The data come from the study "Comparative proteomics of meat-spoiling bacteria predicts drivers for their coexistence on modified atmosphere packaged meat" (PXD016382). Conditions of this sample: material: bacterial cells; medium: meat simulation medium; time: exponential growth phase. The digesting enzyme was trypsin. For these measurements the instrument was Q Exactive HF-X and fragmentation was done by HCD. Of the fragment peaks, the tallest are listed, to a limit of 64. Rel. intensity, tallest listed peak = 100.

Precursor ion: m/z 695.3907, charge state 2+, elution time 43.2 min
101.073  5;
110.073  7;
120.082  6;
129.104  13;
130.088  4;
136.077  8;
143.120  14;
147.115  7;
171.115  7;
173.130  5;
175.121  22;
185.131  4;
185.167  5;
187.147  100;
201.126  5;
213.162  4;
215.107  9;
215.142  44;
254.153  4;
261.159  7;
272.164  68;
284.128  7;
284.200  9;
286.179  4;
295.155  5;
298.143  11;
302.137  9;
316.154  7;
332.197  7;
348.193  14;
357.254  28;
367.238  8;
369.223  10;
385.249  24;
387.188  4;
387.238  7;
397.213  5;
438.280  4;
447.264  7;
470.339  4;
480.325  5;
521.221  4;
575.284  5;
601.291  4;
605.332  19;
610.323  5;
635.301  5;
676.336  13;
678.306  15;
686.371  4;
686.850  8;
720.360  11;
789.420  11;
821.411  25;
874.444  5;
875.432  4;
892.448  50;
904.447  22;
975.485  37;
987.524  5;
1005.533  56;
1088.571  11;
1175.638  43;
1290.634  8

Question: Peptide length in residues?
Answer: Length: 14 residues.

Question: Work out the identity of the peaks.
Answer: 147.115 [y1], 348.193 [y3], 447.264 [y4], 605.332 [y6], 720.360 [y7], 821.411 [y8], 892.448 [y9], 1005.533 [y10], 1175.638 [y12], 215.142 [b2], 272.164 [b3], 385.249 [b4], 129.104 [y1-18], 130.088 [y1-17], 874.444 [y9-18], 987.524 [y10-18], 254.153 [b3-18], 367.238 [b4-18], 480.325 [b5-18], 187.147 [a2], 357.254 [a4], 143.120 [int(IG-28)], 171.115 [int(IG)], 173.130 [int(TV-28)], 185.131 [int(IA)], 201.126 [int(TV)], 284.200 [int(IGI)], 286.179 [int(IAT)]

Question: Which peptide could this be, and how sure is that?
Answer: TIGIIATDGTVNSK
Estimated probability: 0.98

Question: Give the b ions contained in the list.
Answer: b2, b3 and b4.